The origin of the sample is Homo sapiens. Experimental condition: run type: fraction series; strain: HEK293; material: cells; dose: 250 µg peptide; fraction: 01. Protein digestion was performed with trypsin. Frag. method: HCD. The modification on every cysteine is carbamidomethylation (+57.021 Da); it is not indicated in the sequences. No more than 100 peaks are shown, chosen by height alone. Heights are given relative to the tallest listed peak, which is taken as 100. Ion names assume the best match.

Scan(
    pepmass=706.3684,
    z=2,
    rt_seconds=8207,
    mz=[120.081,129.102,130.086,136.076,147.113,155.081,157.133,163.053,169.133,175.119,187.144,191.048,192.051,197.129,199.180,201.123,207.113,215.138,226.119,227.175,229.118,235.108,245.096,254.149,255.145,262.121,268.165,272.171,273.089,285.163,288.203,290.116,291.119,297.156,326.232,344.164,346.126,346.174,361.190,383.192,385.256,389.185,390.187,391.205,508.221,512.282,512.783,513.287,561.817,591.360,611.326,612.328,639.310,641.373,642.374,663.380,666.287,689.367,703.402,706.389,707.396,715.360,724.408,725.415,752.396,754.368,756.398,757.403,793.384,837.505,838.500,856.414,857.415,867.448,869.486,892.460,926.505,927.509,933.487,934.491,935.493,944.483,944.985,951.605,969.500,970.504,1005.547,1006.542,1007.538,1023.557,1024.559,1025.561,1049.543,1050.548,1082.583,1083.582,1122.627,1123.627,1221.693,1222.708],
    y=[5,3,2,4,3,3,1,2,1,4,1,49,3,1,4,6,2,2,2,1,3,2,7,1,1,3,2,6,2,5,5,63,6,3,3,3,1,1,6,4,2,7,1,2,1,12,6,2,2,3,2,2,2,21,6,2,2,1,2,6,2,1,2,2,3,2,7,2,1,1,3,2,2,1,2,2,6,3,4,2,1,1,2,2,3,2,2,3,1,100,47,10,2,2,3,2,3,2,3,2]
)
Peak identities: [(175.119, "y1 +R"), (272.171, "y2 +P"), (385.256, "y3 +I"), (641.373, "y6 +GAQ"), (756.398, "y7 +D"), (869.486, "y8 +L"), (926.505, "y9 +G"), (1023.557, "y10 +P"), (512.282, "y10^2+"), (1122.627, "y11 +V"), (561.817, "y11^2+"), (1221.693, "y12 +V"), (191.048, "b1 +(+43.01)-M(+15.99)"), (290.116, "b2 +V"), (389.185, "b3 +V"), (255.145, "y2-NH3"), (1005.547, "y10-H2O"), (226.119, "b2-CH4SO"), (163.053, "a1"), (262.121, "a2"), (361.190, "a3"), (155.081, "internal-PG"), (169.133, "internal-VP-CO"), (197.129, "internal-VP"), (201.123, "internal-LD-CO"), (229.118, "internal-LD"), (254.149, "internal-VPG"), (268.165, "internal-PGL"), (383.192, "internal-PGLD"), (192.051, "b1 isotope"), (291.119, "b2 isotope"), (390.187, "b3 isotope"), (512.783, "y10^2+ isotope"), (513.287, "y10^2+ 2nd isotope"), (642.374, "y6 isotope"), (757.403, "y7 isotope"), (927.509, "y9 isotope"), (1024.559, "y10 isotope"), (1025.561, "y10 2nd isotope"), (1123.627, "y11 isotope")]
ID: (+43.01)-M(+15.99)VVPGLDGAQIPR
P(correct): 99%
PTMs: carbamylation on the N-terminus and oxidation on M1
Formula: C60H102N18O19S
Calculated mass: 1410.7289 Da
Source protein: Fatty acid synthase (FASN, P49327)
Residues: 1159-1171
Organism: Homo sapiens
Neutral mass: 1410.722 Da
Order not shown by the fragments: G8-Q10